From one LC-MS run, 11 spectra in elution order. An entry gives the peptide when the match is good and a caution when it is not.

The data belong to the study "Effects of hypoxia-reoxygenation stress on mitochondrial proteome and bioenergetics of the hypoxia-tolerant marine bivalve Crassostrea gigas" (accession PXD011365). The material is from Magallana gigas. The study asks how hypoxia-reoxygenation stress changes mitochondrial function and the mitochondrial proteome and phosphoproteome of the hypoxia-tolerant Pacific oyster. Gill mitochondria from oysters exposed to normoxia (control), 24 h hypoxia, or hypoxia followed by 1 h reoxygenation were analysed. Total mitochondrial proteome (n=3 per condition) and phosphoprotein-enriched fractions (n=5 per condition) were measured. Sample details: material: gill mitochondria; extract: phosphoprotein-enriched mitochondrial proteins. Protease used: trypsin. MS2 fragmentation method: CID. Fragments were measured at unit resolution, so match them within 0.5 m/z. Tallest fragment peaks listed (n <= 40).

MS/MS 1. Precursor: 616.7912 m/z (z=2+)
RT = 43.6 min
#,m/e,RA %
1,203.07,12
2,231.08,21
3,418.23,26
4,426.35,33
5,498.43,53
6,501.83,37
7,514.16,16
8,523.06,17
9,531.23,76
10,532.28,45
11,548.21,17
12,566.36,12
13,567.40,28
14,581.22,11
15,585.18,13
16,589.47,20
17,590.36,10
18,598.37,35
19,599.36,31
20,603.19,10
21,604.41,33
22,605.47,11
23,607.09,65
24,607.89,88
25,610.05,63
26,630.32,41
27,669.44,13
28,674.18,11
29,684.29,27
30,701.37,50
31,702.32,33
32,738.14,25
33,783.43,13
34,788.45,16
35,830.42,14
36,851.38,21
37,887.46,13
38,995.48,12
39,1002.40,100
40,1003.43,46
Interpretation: TEN(deam)GEAVIQDR
Confidence: 99%
Labelled peaks:
- a2, 203.07
- b2, 231.08
- y3, 418.23
- y9^2, 501.83
- b5-H2O, 514.16
- y4, 531.23
- y10^2, 566.36
- b6-H2O, 585.18
- b6, 603.19
- precursor-H2O^2, 607.89
- y5, 630.32
- b7-H2O, 684.29
- y6, 701.37
- y7, 830.42
- y8, 887.46
- y9, 1002.40
- y9+i, 1003.43

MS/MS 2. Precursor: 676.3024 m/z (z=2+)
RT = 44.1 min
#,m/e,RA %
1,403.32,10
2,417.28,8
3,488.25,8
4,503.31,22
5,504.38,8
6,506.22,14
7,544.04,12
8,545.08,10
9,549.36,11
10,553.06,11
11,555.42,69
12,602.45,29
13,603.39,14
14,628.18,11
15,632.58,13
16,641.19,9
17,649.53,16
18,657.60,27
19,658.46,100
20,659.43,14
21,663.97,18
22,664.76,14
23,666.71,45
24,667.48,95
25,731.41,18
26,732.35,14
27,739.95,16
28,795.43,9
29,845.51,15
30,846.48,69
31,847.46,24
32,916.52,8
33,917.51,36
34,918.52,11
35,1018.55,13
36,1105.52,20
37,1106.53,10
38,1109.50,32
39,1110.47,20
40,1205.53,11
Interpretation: MDSTAN(deam)EVEQVK
Confidence: 90%
Alternative assignments: MDSTANEVEQ(deam)VK, 5%
Too few site-determining ions to place the modification firmly.
Labelled peaks for the first candidate:
- b5-H2O, 488.25
- y4, 503.31
- y4+i, 504.38
- b5, 506.22
- y5, 602.45
- y5+i, 603.39
- precursor-H2O^2, 667.48
- y6, 731.41
- y7, 846.48
- y7+i, 847.46
- y8, 917.51
- y8+i, 918.52
- y9, 1018.55
- y10, 1105.52
- b11, 1205.53

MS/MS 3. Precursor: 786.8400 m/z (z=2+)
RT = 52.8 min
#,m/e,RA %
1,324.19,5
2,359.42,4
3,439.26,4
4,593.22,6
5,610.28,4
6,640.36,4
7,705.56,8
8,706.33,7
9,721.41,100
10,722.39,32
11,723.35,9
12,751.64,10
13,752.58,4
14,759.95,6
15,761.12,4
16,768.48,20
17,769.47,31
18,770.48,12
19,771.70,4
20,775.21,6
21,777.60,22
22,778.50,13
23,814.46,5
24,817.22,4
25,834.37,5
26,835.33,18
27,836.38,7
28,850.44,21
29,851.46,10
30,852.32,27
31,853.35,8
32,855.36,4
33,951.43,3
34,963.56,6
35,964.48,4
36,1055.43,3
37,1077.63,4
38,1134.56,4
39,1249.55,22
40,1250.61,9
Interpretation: YC(cam)N(deam)GNLEPGQTYR
Confidence: 95%
Labelled peaks:
- b2, 324.19
- y3, 439.26
- b5-NH3, 593.22
- b5, 610.28
- y12^2, 705.56
- y6, 721.41
- y6+i, 722.39
- b6, 723.35
- precursor-H2O^2, 777.60
- b7-H2O, 834.37
- b7-NH3, 835.33
- b7-NH3+i, 836.38
- y7, 850.44
- y7+i, 851.46
- b7, 852.32
- b7+i, 853.35
- y8, 963.56
- y8+i, 964.48
- y9, 1077.63
- y11, 1249.55
- y11+i, 1250.61

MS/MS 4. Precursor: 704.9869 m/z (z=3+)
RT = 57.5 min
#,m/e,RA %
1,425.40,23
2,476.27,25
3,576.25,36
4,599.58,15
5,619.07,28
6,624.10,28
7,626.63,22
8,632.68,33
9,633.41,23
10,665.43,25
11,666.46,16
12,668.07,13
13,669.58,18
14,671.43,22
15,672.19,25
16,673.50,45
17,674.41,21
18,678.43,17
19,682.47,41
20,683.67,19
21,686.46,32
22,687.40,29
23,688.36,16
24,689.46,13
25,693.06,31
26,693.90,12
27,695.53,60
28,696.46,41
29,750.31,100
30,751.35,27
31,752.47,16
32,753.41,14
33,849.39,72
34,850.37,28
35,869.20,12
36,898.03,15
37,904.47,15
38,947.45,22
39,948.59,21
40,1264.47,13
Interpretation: EKNNNYSADDIVC(pam)QETAK
Confidence: 40%
Labelled peaks:
- y7^2, 425.40
- y5, 576.25
- b11^2 or y11^2, 632.68
- b12-H2O^2, 673.50
- b12^2, 682.47
- y6, 750.31
- y6+i, 751.35
- y7, 849.39
- b15^2, 898.03
- b11, 1264.47

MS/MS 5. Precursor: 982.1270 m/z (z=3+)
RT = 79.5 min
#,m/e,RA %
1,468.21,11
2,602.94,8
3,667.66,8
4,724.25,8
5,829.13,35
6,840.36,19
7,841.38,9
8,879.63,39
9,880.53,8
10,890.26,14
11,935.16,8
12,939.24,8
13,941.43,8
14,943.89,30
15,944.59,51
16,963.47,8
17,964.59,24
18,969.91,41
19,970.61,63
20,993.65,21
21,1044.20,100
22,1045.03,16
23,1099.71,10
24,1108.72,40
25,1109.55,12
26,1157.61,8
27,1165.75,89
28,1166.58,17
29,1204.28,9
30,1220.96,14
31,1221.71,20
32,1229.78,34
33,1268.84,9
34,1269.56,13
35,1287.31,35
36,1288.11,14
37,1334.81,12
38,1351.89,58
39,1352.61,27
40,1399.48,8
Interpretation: QIEDQNETVETPLLEANEEKNEGGEK as its M+1 isotope
Confidence: 90%
Labelled peaks:
- b4-H2O, 468.21
- y11^2, 602.94
- y12^2, 667.66
- y13^2, 724.25
- y15^2, 829.13
- b7-NH3, 840.36
- b7-NH3+i, 841.38
- y16^2, 879.63
- y8, 890.26
- y17-H2O^2, 935.16
- y25^3, 939.24
- b8-NH3, 941.43
- y17^2, 943.89
- y18^2, 993.65
- y19^2, 1044.20
- y20-H2O^2, 1099.71
- y20^2, 1108.72
- y21^2, 1165.75
- b21-H2O^2 or y11, 1204.28
- y22^2, 1229.78
- b22-H2O^2, 1268.84
- b11-H2O, 1269.56
- y23^2, 1287.31
- b24^2, 1334.81
- y24^2, 1351.89

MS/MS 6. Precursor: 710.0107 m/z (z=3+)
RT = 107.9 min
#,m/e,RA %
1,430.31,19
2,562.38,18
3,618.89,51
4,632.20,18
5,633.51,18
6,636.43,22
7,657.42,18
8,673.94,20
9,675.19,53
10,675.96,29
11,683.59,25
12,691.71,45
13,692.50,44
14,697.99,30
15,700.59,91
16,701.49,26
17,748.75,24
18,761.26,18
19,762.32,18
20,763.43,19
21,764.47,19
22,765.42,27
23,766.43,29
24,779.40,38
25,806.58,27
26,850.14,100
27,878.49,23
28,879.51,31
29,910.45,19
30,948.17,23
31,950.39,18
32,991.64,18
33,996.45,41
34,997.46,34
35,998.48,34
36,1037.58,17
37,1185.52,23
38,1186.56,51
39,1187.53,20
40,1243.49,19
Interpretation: HVDEGN(deam)GDQVAIIFDSPVSK
Confidence: 70%
Alternative assignments: HVDEGNGDQ(deam)VAIIFDSPVSK, 5%
Too few site-determining ions to place the modification firmly.
Labelled peaks for the first candidate:
- y4, 430.31
- b11^2, 562.38
- b12^2, 618.89
- y6, 632.20
- b13^2, 675.19
- b14^2, 748.75
- y7, 779.40
- b15^2, 806.58
- b16^2, 850.14
- b18^2, 948.17
- b19^2, 991.64
- y19^2, 996.45

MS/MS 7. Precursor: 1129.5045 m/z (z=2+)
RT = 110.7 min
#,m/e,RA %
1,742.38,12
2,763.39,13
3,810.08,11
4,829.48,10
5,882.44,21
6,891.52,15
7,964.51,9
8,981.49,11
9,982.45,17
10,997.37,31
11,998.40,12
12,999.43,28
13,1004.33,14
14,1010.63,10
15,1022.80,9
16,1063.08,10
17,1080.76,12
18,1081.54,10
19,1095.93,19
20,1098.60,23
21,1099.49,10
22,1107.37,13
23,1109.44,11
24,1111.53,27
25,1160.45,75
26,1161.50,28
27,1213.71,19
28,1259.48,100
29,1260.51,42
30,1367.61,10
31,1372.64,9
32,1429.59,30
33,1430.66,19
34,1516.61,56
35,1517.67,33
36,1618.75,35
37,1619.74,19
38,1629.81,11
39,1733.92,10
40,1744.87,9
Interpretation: NVN(deam)GQDISGIVYDNYDDVEK
Confidence: 85%
Alternative assignments: N(deam)VNGQDISGIVYDNYDDVEK, 10%
Too few site-determining ions to place the modification firmly.
Labelled peaks for the first candidate:
- b7, 742.38
- b8, 829.48
- y7, 882.44
- b10-H2O, 981.49
- b10-NH3, 982.45
- y8, 997.37
- y8+i, 998.40
- b10, 999.43
- b11, 1098.60
- b11+i, 1099.49
- y9, 1160.45
- y9+i, 1161.50
- y10, 1259.48
- y10+i, 1260.51
- y11, 1372.64
- y12, 1429.59
- y12+i, 1430.66
- y13, 1516.61
- y13+i, 1517.67
- y14, 1629.81
- y15, 1744.87

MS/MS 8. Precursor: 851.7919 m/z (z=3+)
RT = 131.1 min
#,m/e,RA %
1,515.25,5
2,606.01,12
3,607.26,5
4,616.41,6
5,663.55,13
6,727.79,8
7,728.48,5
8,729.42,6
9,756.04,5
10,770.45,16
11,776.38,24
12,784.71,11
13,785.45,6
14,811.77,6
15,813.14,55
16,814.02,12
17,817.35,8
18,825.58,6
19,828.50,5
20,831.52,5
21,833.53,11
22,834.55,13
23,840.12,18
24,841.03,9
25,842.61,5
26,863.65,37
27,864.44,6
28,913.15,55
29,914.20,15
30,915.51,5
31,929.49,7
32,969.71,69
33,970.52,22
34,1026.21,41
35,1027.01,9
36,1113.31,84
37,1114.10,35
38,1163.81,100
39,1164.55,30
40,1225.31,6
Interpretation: NLTC(pam)ILVTGIEDPVRDEVPASIK
Confidence: 70%
Labelled peaks:
- y5, 515.25
- y11^2 or b11-H2O^2, 606.01
- b5, 616.41
- y12^2 or b12-H2O^2, 663.55
- y13^2, 727.79
- b6, 729.42
- b14^2, 770.45
- y21^3, 776.38
- y14^2, 784.71
- y15^2, 813.14
- b7, 828.50
- y16^2, 863.65
- y17^2, 913.15
- b8, 929.49
- y18^2, 969.71
- y19^2, 1026.21
- y20^2, 1113.31
- y21^2, 1163.81

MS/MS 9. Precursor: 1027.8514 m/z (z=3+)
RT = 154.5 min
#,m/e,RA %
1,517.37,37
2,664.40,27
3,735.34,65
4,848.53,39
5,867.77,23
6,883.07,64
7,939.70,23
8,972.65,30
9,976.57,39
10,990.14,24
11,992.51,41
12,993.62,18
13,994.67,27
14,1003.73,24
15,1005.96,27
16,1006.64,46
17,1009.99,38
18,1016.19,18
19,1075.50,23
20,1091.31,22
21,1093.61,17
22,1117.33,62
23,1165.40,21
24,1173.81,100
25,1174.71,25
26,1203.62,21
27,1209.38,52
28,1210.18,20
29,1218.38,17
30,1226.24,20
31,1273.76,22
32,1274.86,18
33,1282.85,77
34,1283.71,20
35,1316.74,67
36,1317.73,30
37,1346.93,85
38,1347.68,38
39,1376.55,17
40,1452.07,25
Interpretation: DVNQHILGVVQLPLTC(cam)AENMIAM(ox)KPLC(cam) as its M+1 isotope
Confidence: 90%
Labelled peaks:
- y4, 517.37
- y5, 664.40
- y6, 735.34
- y7, 848.53
- y15^2, 883.07
- y16^2, 939.70
- b9, 976.57
- b18^2 or y17-H2O^2, 994.67
- y17^2, 1003.73
- y9-H2O or b10, 1075.50
- y9, 1093.61
- b20^2, 1117.33
- b21^2, 1173.81
- b11, 1203.62
- b22^2, 1209.38
- b23-H2O^2, 1273.76
- b23^2, 1282.85
- b12, 1316.74
- b12+i, 1317.73
- b24^2, 1346.93
- b26^2, 1452.07

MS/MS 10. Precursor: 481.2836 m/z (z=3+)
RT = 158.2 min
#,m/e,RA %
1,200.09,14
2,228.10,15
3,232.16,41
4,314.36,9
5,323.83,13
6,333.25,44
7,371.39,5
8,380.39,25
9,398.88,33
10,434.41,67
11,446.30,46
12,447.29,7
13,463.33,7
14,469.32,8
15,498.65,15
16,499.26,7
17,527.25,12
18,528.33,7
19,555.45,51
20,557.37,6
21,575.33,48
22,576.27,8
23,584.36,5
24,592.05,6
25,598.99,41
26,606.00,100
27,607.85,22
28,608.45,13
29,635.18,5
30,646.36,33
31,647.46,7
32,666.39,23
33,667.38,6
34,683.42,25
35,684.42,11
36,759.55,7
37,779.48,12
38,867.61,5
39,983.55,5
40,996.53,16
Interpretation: (cam)-GISVLGVLAELTGR
Confidence: 55%
Labelled peaks:
- a2, 200.09
- b2, 228.10
- y2, 232.16
- y6^2, 323.83
- y3, 333.25
- y7-H2O^2, 371.39
- y7^2, 380.39
- b8^2, 398.88
- b9^2, 434.41
- y4, 446.30
- y4+i, 447.29
- b10^2, 498.65
- b5, 527.25
- b11^2, 555.45
- y5-H2O, 557.37
- y5, 575.33
- y5+i, 576.27
- b6, 584.36
- y12-H2O^2, 598.99
- b12^2, 606.00
- y12^2, 607.85
- y6, 646.36
- y6+i, 647.46
- b7, 683.42
- b7+i, 684.42
- y7, 759.55
- b9, 867.61
- b10, 996.53

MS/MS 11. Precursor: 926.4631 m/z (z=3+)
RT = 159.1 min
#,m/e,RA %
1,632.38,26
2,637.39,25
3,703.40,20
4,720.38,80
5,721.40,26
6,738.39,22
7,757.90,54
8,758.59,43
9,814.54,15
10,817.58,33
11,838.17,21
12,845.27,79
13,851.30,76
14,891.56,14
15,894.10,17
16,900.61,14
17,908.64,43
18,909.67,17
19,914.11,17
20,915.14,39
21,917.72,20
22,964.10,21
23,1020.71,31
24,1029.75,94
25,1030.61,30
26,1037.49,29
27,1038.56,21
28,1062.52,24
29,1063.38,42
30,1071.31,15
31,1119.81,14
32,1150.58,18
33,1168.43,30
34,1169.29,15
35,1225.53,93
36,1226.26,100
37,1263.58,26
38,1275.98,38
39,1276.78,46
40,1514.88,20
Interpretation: (cam)-TQGYNVPTANC(cam)PGPILWLTSLFDR
Confidence: 35%
Labelled peaks:
- y10^2 or b11^2, 632.38
- y5, 637.39
- b6-NH3, 703.40
- b6, 720.38
- b6+i, 721.40
- y6, 738.39
- y13^2 or b14^2, 757.90
- b15^2, 814.54
- b7, 817.58
- y14^2, 838.17
- y7, 851.30
- b17^2, 964.10
- b18^2, 1020.71
- y18^2, 1029.75
- y8, 1037.49
- y8+i, 1038.56
- b19^2, 1071.31
- y9, 1150.58
- b11, 1263.58
- y13, 1514.88